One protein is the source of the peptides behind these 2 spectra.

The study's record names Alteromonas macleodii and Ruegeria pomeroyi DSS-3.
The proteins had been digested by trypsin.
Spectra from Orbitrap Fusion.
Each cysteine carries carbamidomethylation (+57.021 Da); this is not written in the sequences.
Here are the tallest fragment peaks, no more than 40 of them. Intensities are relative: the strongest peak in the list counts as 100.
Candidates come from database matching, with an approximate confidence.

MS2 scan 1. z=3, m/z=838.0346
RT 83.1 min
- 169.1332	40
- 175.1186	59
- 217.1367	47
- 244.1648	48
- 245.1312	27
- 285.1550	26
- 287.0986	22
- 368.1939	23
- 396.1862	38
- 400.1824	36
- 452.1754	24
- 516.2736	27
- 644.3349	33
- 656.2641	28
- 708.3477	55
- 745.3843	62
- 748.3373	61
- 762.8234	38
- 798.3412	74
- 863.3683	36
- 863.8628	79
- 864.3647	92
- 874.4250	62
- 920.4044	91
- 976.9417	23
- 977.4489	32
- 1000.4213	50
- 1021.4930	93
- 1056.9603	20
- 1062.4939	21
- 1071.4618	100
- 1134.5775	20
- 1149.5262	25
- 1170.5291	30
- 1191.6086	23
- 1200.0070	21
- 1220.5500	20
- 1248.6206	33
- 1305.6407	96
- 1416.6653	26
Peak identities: 175.1186 y1 +R, 748.3373 y6, 863.3683 y7 +D, 1000.4213 y8 +H, 1071.4618 y9 +A, 1170.5291 y10 +V, 762.8234 y13^2+ +GCH, 798.3412 y14^2+ +A, 863.8628 y15^2+ +M, 920.4044 y16^2+ +L, 976.9417 y17^2+ +L, 1056.9603 y18^2+ +C, 1200.0070 y21^2+ +GND, 285.1550 b3 +IGN, 400.1824 b4 +D, 656.2641 b6-17, 217.1367 LM-28 internal, 245.1312 LM internal, 287.0986 GND internal, 864.3647 y15^2+ 13C, 977.4489 y17^2+ 13C
Rank 1: IGNDCLLMAGCHVAHDCQLGDR [confident]

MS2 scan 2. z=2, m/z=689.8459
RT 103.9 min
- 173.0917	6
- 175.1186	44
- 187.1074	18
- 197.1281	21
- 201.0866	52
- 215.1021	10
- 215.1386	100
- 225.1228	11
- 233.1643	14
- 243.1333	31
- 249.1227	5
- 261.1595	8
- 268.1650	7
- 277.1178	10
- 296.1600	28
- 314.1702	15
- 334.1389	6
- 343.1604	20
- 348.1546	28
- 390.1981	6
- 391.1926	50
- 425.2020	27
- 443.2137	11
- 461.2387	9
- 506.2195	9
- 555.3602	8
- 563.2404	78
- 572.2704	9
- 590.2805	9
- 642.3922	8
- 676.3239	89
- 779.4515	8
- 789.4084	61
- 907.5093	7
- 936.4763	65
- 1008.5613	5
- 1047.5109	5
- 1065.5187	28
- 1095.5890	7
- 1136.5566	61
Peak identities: 175.1186 y1 +R, 391.1926 y3 +TD, 506.2195 y4 +D, 563.2404 y5 +G, 676.3239 y6 +L, 789.4084 y7 +I, 936.4763 y8 +F, 1065.5187 y9 +E, 1136.5566 y10 +A, 243.1333 b2 +EI, 314.1702 b3 +A, 443.2137 b4 +E, 590.2805 b5 +F, 1047.5109 y9-18, 225.1228 b2-18, 296.1600 b3-18, 425.2020 b4-18, 572.2704 b5-18, 215.1386 a2, 173.0917 AE-28 internal, 201.0866 AE internal, 233.1643 FI-28 internal, 249.1227 EF-28 internal, 261.1595 FI internal, 277.1178 EF internal, 348.1546 AEF internal, 390.1981 EFI internal, 461.2387 IAEF internal
Rank 1: EIAEFILGDTDR [confident]

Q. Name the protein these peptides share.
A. Acyl-[acyl-carrier-protein]--UDP-N-acetylglucosamine O-acyltransferase (lpxA, Q5LSU3, Ruegeria pomeroyi).

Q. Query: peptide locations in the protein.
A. IGNDCLLMAGCHVAHDCQLGDR (107-128), EIAEFILGDTDR (243-254).

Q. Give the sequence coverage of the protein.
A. Of 261 residues, they cover 34 (13%).